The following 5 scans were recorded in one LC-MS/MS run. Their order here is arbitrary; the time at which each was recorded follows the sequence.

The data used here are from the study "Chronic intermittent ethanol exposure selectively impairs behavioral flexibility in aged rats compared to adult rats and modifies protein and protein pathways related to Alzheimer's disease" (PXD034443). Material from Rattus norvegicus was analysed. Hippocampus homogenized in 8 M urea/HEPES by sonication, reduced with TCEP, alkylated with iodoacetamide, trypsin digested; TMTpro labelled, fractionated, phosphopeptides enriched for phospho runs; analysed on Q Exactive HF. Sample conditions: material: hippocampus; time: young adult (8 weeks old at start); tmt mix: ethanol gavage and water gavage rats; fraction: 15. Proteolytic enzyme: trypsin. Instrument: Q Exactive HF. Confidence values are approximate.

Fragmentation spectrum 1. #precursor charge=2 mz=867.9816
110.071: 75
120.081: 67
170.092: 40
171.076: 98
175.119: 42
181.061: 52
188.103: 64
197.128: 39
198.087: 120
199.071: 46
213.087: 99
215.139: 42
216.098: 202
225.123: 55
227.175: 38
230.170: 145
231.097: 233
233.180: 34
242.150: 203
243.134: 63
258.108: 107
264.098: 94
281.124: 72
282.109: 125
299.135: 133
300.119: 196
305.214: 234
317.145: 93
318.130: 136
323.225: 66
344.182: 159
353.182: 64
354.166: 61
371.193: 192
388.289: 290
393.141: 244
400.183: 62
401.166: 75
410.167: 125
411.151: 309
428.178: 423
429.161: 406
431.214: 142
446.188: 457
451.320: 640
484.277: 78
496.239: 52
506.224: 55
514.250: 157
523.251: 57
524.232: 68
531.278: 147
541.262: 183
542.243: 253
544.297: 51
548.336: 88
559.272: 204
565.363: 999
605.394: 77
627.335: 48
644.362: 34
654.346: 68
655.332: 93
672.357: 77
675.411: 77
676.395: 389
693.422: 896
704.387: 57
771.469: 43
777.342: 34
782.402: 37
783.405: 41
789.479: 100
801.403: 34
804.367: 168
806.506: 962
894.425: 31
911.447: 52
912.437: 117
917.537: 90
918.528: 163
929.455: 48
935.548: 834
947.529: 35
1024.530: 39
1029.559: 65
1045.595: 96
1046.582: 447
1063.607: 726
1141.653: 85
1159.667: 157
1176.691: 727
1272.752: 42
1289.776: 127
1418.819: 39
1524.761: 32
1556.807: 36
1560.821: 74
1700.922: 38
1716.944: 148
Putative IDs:
#1 QSTEILQELQNK(tmtpro) (very high, 99%)
Annotation: {"a2": 188.103, "b2-H2O": 198.087, "b2-NH3": 199.071, "internal-TE-H2O": 213.087, "internal-EI-CO": 215.139, "b2": 216.098, "internal-EI-H2O": 225.123, "internal-IL": 227.175, "internal-TE": 231.097, "internal-LQ": 242.150, "internal-EI": 243.134, "internal-QE": 258.108, "b3-H2O": 299.135, "b3-NH3": 300.119, "tag ion": 305.214, "b3": 317.145, "internal-STE": 318.130, "internal-TEI": 344.182, "internal-LQE-H2O": 353.182, "internal-LQE": 371.193, "b4-H2O": 428.178, "b4-NH3": 429.161, "internal-STEI": 431.214, "b4": 446.188, "y1": 451.320, "internal-EILQ": 484.277, "a5": 531.278, "b5-H2O": 541.262, "b5-NH3": 542.243, "y2-NH3": 548.336, "b5": 559.272, "y2": 565.363, "a6": 644.362, "b6-H2O": 654.346, "b6-NH3": 655.332, "b6": 672.357, "y3-H2O": 675.411, "y3-NH3": 676.395, "y3": 693.422, "b7-H2O": 782.402, "y4-NH3": 789.479, "y4": 806.506, "b8-H2O": 911.447, "b8-NH3": 912.437, "y5-H2O": 917.537, "y5-NH3": 918.528, "b8": 929.455, "y5": 935.548, "b9-H2O": 1024.530, "y6-H2O": 1045.595, "y6-NH3": 1046.582, "y6": 1063.607, "y7-NH3": 1159.667, "y7": 1176.691, "y8-NH3": 1272.752, "y8": 1289.776, "y9": 1418.819}
Elution time: 64.2 minutes

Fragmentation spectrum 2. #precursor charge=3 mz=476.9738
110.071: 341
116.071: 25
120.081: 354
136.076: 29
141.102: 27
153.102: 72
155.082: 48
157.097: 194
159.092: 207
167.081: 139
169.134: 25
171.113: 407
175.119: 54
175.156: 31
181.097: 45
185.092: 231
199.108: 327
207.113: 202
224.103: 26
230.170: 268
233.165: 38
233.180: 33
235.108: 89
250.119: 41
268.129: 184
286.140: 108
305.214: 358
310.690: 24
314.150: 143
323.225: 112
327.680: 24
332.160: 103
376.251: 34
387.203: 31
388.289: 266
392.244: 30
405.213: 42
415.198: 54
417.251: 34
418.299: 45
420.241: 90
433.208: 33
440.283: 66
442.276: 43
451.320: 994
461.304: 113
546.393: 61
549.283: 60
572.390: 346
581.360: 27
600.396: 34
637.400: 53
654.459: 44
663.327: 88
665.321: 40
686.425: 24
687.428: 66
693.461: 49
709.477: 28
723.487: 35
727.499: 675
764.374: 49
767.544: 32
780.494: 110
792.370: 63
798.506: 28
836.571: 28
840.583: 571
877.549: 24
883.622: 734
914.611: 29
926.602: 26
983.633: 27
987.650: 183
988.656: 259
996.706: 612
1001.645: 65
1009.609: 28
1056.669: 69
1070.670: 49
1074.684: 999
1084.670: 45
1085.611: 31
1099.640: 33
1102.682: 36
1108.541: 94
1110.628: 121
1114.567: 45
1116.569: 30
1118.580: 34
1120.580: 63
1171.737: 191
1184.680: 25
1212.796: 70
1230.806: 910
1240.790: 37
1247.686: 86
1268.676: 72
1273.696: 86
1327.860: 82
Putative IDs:
#1 TPSFLK(tmtpro)K(tmtpro) (very high, 99%)
Annotation: {"F immonium": 120.081, "a2": 171.113, "b2-H2O": 181.097, "b2": 199.108, "b3-H2O": 268.129, "b3": 286.140, "tag ion": 305.214, "internal-PSF-H2O": 314.150, "internal-PSF": 332.160, "a4": 405.213, "b4-H2O": 415.198, "b4": 433.208, "y1": 451.320, "y4 2+": 572.390, "internal-FLK(tmtpro)": 693.461, "internal-SFLK(tmtpro)": 780.494, "internal-PSFLK(tmtpro)": 877.549, "y2": 883.622, "y3": 996.706, "y5-H2O": 1212.796, "y5": 1230.806, "y6": 1327.860}
Elution time: 43.2 minutes

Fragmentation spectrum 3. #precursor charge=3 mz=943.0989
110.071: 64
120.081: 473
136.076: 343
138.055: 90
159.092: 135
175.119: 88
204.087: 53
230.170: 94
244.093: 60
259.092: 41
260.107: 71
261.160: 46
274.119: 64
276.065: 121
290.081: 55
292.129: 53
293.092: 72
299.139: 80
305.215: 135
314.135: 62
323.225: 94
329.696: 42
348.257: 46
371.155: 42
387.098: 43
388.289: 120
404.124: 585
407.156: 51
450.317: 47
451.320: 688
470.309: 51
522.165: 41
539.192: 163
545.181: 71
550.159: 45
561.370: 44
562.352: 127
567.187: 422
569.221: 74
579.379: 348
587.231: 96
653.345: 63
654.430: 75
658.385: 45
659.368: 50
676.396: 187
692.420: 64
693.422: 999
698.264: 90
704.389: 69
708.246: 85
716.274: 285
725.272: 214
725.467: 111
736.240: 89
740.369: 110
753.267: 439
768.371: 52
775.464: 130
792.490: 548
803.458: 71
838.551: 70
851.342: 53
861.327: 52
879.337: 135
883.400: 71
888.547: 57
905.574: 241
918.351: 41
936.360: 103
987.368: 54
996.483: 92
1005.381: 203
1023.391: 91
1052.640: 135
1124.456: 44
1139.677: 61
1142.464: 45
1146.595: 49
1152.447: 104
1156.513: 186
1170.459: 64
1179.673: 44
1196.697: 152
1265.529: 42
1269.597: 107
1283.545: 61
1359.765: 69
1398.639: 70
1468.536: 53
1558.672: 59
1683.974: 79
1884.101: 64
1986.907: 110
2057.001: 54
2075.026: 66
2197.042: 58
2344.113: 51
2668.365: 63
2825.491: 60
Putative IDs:
#1 C(cam)DQYWPTDGSEEYGSFLVNQK(tmtpro) (very high, 99%)
Annotation: {"F immonium": 120.081, "Y immonium": 136.076, "W immonium": 159.092, "internal-DQ": 244.093, "internal-EE": 259.092, "internal-FL": 261.160, "b2": 276.065, "internal-QY": 292.129, "tag ion": 305.215, "internal-PTD": 314.135, "internal-PTDG": 371.155, "b3-NH3": 387.098, "b3": 404.124, "internal-DQY": 407.156, "y1": 451.320, "a4": 539.192, "b4-NH3": 550.159, "y2-H2O": 561.370, "y2-NH3": 562.352, "b4": 567.187, "y2": 579.379, "internal-PTDGSE": 587.231, "y3-NH3": 676.396, "y3": 693.422, "a5": 725.272, "b5-NH3": 736.240, "b5": 753.267, "y4-NH3": 775.464, "y4": 792.490, "y5-NH3": 888.547, "y5": 905.574, "y6": 1052.640, "y7": 1139.677, "y8-NH3": 1179.673, "y8": 1196.697, "y9": 1359.765, "b12": 1468.536, "y16-H2O": 2057.001, "y16": 2075.026}
Elution time: 83.5 minutes

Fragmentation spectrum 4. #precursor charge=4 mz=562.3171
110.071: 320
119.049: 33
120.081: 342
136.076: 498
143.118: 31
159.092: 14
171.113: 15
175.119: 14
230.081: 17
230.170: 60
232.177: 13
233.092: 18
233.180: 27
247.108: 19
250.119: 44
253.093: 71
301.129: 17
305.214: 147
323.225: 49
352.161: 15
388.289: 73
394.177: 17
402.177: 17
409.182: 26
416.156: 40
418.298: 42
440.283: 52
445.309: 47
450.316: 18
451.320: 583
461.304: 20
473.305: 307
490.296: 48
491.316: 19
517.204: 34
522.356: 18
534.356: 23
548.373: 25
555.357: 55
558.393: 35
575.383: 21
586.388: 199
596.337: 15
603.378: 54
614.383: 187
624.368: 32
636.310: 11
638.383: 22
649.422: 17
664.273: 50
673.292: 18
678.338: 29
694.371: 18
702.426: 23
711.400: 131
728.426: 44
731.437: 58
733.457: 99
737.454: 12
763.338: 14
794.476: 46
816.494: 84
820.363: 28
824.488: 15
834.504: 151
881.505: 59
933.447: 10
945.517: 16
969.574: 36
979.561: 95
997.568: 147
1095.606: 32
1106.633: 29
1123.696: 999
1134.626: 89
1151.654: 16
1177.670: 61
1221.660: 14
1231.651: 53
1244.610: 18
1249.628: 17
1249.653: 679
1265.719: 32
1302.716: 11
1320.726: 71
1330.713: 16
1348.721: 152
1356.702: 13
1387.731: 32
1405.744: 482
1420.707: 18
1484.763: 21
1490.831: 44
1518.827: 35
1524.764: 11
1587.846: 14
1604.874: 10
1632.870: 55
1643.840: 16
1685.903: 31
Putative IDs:
#1 (tmtpro)-PAIFTYHDVGLNYK(tmtpro) (very high, 99%)
Annotation: {"H immonium": 110.071, "F immonium": 120.081, "Y immonium": 136.076, "internal-GL-CO": 143.118, "internal-GL": 171.113, "internal-HD": 253.093, "internal-YH": 301.129, "tag ion": 305.214, "internal-HDV": 352.161, "internal-TYH": 402.177, "internal-HDVG": 409.182, "internal-YHD": 416.156, "a2": 445.309, "y1": 451.320, "b2": 473.305, "internal-TYHD": 517.204, "a3": 558.393, "b3": 586.388, "y2": 614.383, "b10-H2O 2+": 694.371, "y3-NH3": 711.400, "y3": 728.426, "b4": 733.457, "b5-H2O": 816.494, "y4-NH3": 824.488, "b5": 834.504, "y5-NH3": 881.505, "a6": 969.574, "b6-H2O": 979.561, "b6": 997.568, "y7-NH3": 1095.606, "a7": 1106.633, "b7": 1134.626, "a8": 1221.660, "b8-H2O": 1231.651, "b8": 1249.653, "a9": 1320.726, "b9-H2O": 1330.713, "b9": 1348.721, "b10-H2O": 1387.731, "b10": 1405.744, "a11": 1490.831, "b11": 1518.827, "a12": 1604.874, "b12": 1632.870, "y11-NH3": 1643.840}
Elution time: 73.0 minutes

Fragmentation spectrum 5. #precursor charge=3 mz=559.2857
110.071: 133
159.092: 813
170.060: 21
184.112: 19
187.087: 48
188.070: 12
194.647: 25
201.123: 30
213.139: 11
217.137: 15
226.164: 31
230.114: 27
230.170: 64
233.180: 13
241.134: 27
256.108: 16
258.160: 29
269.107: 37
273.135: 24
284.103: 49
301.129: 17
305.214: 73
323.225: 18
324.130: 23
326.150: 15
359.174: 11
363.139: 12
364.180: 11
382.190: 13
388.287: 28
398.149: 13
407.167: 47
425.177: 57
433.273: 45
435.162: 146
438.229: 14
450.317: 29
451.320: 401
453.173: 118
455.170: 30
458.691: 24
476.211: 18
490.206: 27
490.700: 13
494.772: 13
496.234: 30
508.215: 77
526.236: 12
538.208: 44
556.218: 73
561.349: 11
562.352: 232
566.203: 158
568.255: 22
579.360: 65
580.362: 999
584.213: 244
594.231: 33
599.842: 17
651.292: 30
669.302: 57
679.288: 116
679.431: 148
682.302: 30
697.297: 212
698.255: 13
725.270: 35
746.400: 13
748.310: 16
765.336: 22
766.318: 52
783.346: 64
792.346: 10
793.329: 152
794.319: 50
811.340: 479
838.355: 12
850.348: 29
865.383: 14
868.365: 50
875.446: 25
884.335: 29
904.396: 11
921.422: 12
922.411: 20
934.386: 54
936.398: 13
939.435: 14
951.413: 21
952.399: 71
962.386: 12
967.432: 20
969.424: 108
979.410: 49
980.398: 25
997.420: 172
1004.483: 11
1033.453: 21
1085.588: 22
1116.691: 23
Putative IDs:
#1 EGEHMINWVEK(tmtpro) (very high, 99%)
Annotation: {"H immonium": 110.071, "W immonium": 159.092, "y1 2+": 226.164, "internal-HM": 269.107, "internal-NW-CO": 273.135, "internal-NW": 301.129, "tag ion": 305.214, "internal-GEH": 324.130, "internal-MIN": 359.174, "internal-HMI": 382.190, "internal-EHM": 398.149, "a4": 425.177, "b4-H2O": 435.162, "y1": 451.320, "b4": 453.173, "internal-GEHM": 455.170, "b8-H2O 2+": 490.206, "b8-NH3 2+": 490.700, "internal-HMIN": 496.234, "a5": 556.218, "y2-H2O": 562.352, "b5-H2O": 566.203, "y2": 580.362, "b5": 584.213, "a6": 669.302, "b6-H2O": 679.288, "y3": 679.431, "b6": 697.297, "a7": 783.346, "b7-H2O": 793.329, "b7-NH3": 794.319, "b7": 811.340, "a8": 969.424, "b8-H2O": 979.410, "b8-NH3": 980.398, "b8": 997.420}
Elution time: 51.7 minutes